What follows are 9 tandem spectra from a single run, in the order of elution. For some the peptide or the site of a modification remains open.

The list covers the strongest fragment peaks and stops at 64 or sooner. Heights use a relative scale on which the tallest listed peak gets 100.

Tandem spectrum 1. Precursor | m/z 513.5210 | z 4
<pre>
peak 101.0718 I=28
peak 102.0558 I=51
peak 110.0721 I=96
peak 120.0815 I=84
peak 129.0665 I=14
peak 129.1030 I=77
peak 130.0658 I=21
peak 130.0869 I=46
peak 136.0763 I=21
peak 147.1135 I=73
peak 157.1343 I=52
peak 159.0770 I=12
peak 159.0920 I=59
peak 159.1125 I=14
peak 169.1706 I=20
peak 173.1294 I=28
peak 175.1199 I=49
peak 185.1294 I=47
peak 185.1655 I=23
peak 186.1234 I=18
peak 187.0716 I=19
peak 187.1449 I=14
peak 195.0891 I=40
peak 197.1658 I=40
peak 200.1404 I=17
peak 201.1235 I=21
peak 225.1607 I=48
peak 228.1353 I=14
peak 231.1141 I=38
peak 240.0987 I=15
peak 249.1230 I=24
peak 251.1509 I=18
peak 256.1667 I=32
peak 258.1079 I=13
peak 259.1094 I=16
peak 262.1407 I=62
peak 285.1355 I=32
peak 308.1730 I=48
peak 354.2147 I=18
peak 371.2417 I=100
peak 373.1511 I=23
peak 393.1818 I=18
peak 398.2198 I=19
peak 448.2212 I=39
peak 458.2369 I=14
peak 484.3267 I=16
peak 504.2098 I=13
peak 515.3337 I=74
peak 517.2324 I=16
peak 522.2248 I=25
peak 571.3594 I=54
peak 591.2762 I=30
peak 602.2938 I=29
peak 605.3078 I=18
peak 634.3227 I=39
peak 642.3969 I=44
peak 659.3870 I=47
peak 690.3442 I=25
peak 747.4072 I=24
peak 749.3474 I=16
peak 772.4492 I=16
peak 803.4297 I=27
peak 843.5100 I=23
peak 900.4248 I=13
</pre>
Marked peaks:
H immonium: 110.0721
y1-H2O: 129.1030
y1: 147.1135
y2: 262.1407
W immonium: 159.0920
E immonium: 102.0558
b3: 308.1730
y1-NH3: 130.0869
y3: 448.2212
y5: 634.3227
b11(2+): 602.2938
y6: 747.4072
b6-H2O: 605.3078
Top candidate: LGHLDSEGKEHVLSVWDK selected as M+2 (fairly confident)
Intensity explained: 31%
Bonds covered: 7 of 17
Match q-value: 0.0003
From protein: Transmembrane protein (CAALFM_C500100CA, A0A1D8PMU2)

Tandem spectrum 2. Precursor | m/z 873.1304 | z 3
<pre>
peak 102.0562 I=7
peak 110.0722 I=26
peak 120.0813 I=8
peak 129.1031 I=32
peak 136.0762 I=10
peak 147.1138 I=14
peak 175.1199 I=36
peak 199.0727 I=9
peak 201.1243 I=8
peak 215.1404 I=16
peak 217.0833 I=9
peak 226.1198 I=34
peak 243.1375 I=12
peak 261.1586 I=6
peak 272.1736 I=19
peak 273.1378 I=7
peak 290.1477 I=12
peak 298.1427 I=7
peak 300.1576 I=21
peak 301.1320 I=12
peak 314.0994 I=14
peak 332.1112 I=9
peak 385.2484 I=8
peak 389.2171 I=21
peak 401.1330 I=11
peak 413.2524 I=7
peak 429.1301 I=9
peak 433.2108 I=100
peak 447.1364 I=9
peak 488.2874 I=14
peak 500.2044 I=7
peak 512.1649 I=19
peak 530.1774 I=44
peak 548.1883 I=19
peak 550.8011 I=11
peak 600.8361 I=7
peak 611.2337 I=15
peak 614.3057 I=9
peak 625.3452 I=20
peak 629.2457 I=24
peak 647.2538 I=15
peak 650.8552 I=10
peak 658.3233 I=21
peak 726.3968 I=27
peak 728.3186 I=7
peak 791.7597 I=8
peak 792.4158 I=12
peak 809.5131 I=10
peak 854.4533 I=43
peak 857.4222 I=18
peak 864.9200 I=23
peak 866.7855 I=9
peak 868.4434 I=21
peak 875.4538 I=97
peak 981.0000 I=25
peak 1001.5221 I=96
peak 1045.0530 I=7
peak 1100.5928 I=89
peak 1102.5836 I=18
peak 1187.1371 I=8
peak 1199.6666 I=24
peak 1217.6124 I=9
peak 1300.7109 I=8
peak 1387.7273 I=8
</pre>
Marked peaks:
y1-H2O: 129.1031
H immonium: 110.0722
y17(2+): 981.0000
b3: 300.1576
y15(2+): 868.4434
a2: 215.1404
y1: 147.1138
b2: 243.1375
prec-NH3(3+): 866.7855
y10: 1217.6124
y12: 1387.7273
y21(2+): 1187.1371
y18(2+): 1045.0530
E immonium: 102.0562
Top candidate: IEGLNKPQPNHGINVMRPTGWEK selected as M+2 (fairly confident)
Intensity explained: 17%
Bonds covered: 8 of 22
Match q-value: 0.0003

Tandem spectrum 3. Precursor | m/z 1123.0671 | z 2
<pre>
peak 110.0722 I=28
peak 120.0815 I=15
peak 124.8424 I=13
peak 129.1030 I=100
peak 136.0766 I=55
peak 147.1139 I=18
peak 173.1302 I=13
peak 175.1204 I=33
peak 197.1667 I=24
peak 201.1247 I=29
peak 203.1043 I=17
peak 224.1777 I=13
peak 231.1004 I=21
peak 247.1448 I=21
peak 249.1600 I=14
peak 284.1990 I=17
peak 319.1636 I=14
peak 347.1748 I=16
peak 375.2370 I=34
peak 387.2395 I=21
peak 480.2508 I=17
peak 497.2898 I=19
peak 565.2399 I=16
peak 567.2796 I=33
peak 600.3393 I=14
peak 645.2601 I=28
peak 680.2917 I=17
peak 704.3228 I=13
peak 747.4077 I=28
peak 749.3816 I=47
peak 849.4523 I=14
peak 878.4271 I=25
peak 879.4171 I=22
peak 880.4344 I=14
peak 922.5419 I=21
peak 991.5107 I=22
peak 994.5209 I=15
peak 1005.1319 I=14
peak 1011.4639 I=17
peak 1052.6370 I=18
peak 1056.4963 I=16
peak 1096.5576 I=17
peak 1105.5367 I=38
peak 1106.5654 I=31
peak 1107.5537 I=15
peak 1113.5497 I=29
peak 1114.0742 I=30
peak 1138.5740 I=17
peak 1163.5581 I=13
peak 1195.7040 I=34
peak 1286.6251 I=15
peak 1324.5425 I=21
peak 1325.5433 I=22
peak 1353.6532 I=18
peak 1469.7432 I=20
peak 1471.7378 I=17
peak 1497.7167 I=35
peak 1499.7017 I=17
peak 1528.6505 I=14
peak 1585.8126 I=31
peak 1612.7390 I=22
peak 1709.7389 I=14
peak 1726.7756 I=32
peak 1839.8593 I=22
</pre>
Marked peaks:
Y immonium: 136.0766
y7: 749.3816
y14: 1497.7167
y3: 375.2370
y1: 175.1204
y16: 1726.7756
b10: 1106.5654
prec-H2O(2+): 1113.5497
b6: 747.4077
y8: 878.4271
y17: 1839.8593
y15: 1612.7390
y9: 991.5107
b3-H2O: 387.2395
y12: 1353.6532
y10: 1138.5740
F immonium: 120.0815
y16-NH3: 1709.7389
b2-H2O: 224.1777
Top candidate: KLYLNDSGSQFLEGTTDVTR selected as M+1 (confident)
Intensity explained: 35%
Bonds covered: 11 of 19
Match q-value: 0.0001
From protein: Xaa-Pro aminopeptidase (CAALFM_C200360CA, A0A1D8PG26)

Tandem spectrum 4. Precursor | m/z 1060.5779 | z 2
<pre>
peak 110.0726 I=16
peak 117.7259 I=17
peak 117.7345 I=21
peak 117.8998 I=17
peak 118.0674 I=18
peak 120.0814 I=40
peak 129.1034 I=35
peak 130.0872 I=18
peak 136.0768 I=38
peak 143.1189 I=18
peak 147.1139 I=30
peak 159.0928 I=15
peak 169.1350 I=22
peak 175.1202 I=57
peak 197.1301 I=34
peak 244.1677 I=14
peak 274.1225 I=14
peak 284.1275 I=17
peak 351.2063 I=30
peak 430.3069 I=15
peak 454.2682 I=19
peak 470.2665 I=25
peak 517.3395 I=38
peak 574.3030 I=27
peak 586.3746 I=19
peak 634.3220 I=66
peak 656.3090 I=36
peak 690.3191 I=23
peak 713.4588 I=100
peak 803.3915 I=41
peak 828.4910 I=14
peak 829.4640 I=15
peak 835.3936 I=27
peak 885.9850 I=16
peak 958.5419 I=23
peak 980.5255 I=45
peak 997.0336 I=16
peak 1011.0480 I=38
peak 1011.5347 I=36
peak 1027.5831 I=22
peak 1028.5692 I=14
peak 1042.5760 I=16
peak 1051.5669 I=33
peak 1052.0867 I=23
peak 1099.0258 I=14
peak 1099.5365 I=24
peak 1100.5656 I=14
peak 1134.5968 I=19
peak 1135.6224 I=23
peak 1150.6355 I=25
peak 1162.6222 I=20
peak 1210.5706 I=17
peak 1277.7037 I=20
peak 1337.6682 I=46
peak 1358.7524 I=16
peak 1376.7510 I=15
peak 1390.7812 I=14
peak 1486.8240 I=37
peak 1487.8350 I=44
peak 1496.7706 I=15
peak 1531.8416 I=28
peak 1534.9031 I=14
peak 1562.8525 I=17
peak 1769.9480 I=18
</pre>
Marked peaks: none made
Top candidate: unknown

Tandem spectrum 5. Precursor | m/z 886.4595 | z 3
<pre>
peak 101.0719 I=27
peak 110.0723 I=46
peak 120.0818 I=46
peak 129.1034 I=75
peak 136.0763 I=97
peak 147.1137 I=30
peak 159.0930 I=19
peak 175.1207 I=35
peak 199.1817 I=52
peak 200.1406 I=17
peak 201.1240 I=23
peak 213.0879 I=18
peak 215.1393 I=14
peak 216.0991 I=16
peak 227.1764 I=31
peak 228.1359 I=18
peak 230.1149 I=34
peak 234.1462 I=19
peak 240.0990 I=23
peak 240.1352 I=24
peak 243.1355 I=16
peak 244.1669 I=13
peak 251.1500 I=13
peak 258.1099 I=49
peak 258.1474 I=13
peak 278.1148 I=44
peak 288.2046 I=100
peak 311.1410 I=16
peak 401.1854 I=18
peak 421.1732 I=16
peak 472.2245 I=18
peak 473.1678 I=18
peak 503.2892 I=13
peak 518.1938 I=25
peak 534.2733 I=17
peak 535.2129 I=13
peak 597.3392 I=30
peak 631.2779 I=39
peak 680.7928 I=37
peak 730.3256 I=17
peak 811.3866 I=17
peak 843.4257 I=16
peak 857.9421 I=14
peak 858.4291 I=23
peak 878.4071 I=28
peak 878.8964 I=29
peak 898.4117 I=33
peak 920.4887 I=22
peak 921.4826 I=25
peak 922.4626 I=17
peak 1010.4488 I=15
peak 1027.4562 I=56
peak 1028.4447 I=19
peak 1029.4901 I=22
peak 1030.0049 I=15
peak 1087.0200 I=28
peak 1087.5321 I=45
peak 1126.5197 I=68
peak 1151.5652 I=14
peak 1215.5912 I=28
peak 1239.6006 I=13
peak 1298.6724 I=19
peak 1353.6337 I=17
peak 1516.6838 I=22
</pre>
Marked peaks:
y2: 288.2046
a2: 199.1817
F immonium: 120.0818
y1: 175.1207
b2: 227.1764
y5: 597.3392
y20(2+): 1215.5912
y18(2+): 1087.0200
Q immonium: 101.0719
b4-NH3(2+): 234.1462
y15(2+): 922.4626
y14(2+): 857.9421
Top candidate: ILEKDVDEFRQEMGIQQPPDLR selected as M+1 (leaning)

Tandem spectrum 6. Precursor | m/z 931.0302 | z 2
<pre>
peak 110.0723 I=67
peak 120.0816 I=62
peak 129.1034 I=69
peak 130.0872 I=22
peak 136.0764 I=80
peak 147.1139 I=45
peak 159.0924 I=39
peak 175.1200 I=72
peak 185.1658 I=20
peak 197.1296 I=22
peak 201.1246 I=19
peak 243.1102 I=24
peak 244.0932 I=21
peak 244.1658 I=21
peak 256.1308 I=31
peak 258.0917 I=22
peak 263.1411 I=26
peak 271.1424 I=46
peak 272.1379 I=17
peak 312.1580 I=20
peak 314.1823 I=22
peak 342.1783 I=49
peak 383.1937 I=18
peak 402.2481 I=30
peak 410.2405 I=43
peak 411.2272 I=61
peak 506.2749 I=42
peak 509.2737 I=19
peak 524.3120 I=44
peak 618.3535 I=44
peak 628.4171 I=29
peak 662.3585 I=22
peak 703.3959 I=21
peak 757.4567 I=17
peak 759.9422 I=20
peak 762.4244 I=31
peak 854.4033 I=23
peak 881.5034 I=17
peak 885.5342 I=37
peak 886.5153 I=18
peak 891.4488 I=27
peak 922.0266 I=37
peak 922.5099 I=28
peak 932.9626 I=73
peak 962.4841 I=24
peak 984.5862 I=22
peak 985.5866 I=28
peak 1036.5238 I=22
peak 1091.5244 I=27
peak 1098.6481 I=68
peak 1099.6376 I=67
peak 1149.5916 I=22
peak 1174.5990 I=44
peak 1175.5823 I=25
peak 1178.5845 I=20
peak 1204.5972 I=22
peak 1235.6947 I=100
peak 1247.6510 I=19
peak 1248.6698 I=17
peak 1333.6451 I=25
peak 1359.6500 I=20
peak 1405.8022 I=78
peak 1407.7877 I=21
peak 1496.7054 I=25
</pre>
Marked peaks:
y10: 1235.6947
y12: 1405.8022
y1: 175.1200
a2: 129.1034
y9: 1098.6481
H immonium: 110.0723
b4: 342.1783
b3: 271.1424
y10(2+): 618.3535
y7: 885.5342
prec-NH3(2+): 922.0266
b8: 762.4244
y3: 402.2481
y5: 628.4171
y8+i: 985.5866
internal GNA: 243.1102
y8: 984.5862
a4: 314.1823
y12(2+): 703.3959
y13(2+): 759.9422
y6: 757.4567
y2-NH3: 272.1379
Top candidate: VGNALGLHNVQELILNR selected as M+1 (confident)
Intensity explained: 42%
Bonds covered: 11 of 16
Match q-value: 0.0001
From protein: tRNA (Cytosine-5-)-methyltransferase (CAALFM_CR04300WA, A0A1D8PSR2)

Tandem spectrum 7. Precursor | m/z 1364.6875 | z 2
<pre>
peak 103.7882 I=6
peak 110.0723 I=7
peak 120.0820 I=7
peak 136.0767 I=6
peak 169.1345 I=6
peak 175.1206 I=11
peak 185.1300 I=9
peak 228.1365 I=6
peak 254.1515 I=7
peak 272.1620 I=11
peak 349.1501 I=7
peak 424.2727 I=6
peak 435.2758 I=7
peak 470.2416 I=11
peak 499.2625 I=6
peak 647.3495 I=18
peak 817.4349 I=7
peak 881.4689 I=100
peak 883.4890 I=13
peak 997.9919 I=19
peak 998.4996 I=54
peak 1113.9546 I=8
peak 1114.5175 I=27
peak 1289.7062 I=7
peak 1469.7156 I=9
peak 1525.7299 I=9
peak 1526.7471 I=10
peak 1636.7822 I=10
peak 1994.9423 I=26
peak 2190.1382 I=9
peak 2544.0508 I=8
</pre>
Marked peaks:
y7: 881.4689
y17(2+)+i: 998.4996
y17: 1994.9423
y17(2+): 997.9919
y5: 647.3495
internal PPFQ: 470.2416
b3: 272.1620
y1: 175.1206
y14-NH3: 1636.7822
y13: 1525.7299
b2: 185.1300
y3: 435.2758
b3-H2O: 254.1515
internal NYA: 349.1501
F immonium: 120.0820
H immonium: 110.0723
Y immonium: 136.0767
internal IN: 228.1365
Top candidate: IASINYAPPFQGPFEVDPHPDFIR selected as M+1 (fairly confident); or IASIN(+0.98)YAPPFQGPFEVDPHPDFIR (doubtful)
A deamidated peptide is hard to tell from a heavier isotope of the unmodified one.
Intensity explained: 73%
Bonds covered: 8 of 23
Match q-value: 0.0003
From protein: TauD/TfdA-like domain-containing protein (CAALFM_C704310CA, A0A1D8PRK5)

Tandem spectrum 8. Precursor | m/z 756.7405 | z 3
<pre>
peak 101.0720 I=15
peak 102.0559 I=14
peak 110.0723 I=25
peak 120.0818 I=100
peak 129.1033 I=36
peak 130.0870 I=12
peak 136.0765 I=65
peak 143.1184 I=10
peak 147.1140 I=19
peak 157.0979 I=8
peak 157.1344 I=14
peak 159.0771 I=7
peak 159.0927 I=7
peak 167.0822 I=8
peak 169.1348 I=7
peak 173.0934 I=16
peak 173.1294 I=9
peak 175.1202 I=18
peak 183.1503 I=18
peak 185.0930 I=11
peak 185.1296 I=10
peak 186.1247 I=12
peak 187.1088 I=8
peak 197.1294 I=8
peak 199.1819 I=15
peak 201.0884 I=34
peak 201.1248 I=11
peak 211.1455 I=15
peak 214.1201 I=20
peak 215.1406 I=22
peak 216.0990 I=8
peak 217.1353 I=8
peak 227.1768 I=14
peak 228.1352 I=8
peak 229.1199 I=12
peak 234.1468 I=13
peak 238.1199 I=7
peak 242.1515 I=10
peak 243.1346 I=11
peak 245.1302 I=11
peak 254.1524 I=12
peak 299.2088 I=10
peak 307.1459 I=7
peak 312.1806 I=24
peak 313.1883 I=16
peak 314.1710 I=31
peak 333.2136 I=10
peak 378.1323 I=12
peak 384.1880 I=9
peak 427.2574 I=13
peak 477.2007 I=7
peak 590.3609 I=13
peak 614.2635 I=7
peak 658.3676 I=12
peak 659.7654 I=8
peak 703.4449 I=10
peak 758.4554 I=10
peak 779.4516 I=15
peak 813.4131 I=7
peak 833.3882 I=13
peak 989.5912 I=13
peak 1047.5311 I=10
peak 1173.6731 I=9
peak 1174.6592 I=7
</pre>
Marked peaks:
F immonium: 120.0818
Y immonium: 136.0765
y1-H2O: 129.1033
b2: 201.0884
b3: 314.1710
y1: 147.1140
a2: 173.0934
Q immonium: 101.0720
E immonium: 102.0559
b4: 427.2574
y2: 234.1468
y6: 590.3609
y1-NH3: 130.0870
y3: 333.2136
y7: 703.4449
internal PSAQ: 384.1880
y15(2+): 813.4131
Top candidate: AEIIITPSAQYDNFISAVVSK selected as M+2 (fairly confident)
Intensity explained: 43%
Bonds covered: 9 of 20
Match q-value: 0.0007
From protein: DUF1682 family protein (CAALFM_C207010WA, A0A1D8PHU4)

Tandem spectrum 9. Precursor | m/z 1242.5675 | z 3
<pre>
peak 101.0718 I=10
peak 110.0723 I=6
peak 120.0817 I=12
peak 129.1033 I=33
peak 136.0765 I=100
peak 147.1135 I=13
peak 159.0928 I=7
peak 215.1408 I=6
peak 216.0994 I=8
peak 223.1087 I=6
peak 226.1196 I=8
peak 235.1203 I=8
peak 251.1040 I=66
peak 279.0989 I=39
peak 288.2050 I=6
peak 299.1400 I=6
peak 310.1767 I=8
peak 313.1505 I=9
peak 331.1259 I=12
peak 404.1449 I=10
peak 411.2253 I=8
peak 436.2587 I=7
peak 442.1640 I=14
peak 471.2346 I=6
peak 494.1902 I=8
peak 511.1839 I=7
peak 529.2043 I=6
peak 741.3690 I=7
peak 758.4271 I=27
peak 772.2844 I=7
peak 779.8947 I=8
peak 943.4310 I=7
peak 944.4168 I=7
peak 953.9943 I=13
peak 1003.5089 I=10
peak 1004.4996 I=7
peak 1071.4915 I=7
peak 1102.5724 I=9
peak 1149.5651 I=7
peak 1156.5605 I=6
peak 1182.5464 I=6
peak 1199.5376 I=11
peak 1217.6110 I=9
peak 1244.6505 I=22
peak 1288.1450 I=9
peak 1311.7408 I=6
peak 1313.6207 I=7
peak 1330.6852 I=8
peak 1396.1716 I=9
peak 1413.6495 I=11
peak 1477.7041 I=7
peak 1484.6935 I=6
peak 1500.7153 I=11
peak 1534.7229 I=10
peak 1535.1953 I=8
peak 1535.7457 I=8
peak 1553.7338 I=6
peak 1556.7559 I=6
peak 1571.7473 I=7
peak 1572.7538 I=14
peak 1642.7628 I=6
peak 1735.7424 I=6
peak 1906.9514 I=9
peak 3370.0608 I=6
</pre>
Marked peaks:
Y immonium: 136.0765
a2: 251.1040
b2: 279.0989
y1-H2O: 129.1033
y6: 758.4271
b3: 442.1640
y1: 147.1135
F immonium: 120.0817
internal SQD: 331.1259
Q immonium: 101.0718
y8: 1003.5089
y21(2+): 1288.1450
y10: 1217.6110
y23(2+): 1396.1716
y9: 1102.5724
internal PQS: 313.1505
internal SQ: 216.0994
internal PH: 235.1203
internal PQ: 226.1196
internal YSQD: 494.1902
y11: 1330.6852
b4-H2O: 511.1839
W immonium: 159.0928
b6: 772.2844
y24(2+): 1477.7041
y19-NH3(2+): 1156.5605
H immonium: 110.0723
y27(2+): 1642.7628
Top candidate: DYYSQDYDTFVEEYPHTQ(+0.98)ILDVNMPQSWIK (fairly confident); or DYYSQDYDTFVEEYPHTQILDVNMPQSWIK selected as M+1 (doubtful)
A deamidated peptide is hard to tell from a heavier isotope of the unmodified one.
Intensity explained: 61%
Bonds covered: 11 of 29
From protein: Mitochondrial ATPase complex subunit ATP10 (CAALFM_CR08130WA, Q5A390)

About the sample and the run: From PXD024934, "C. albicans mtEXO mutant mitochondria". The sample material stems from Candida albicans. Experimental condition: material: isolated mitochondria; extract: FASP trypsin digest. Protease: trypsin. Recorded with HCD fragmentation (instrument: LTQ Orbitrap Elite).